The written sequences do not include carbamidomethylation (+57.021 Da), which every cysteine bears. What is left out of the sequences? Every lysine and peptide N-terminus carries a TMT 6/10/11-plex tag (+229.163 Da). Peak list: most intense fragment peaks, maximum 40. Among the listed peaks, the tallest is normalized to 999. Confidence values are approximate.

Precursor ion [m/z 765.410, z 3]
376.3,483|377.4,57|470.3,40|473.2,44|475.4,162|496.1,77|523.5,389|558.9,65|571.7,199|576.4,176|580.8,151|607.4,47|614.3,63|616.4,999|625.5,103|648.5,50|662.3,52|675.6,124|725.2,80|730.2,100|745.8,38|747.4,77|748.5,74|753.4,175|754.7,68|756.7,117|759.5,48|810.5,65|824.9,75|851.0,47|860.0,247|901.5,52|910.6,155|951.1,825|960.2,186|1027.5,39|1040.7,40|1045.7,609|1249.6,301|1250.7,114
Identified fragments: 616.4: b10-H2O^2+, 951.1: b17-H2O^2+, 1045.7: y8, 376.3: y1, 523.5: y8^2+, 1249.6: b10, 576.4: y3, 475.4: y2, 910.6: b16^2+, 580.8: b9-H2O^2+, 675.6: y4, 1250.7: b10 M+1, 625.5: b10^2+, 810.5: b14^2+, 558.9: y9^2+, 377.4: y1 M+1, 901.5: b16-H2O^2+, 759.5: precursor-H2O^3+, 851.0: b15-H2O^2+, 1027.5: y8-H2O
Suggested sequence: ELSQESSSTAPGSEVTVK
Reliability: 90%
Other candidates: none
PTMs: only the fixed ones; Molecular formula: C91[13C]8H166N22[15N]2O37; Calculated mass: 2293.2055 Da; Share of listed intensity explained: 73%; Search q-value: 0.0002; Protein match: Nuclear receptor coactivator 2 (Ncoa2, Q61026); Protein's organism: Mus musculus; Neutral mass: 2293.208 Da; Residues the ladder does not order: E1-T9, P11-E14

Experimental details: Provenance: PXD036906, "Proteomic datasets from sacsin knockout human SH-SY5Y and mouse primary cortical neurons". Sample: Mus musculus. Protein digestion was performed with trypsin. Dissociation method: CID. The fragment scans are low resolution (about ±0.5 m/z).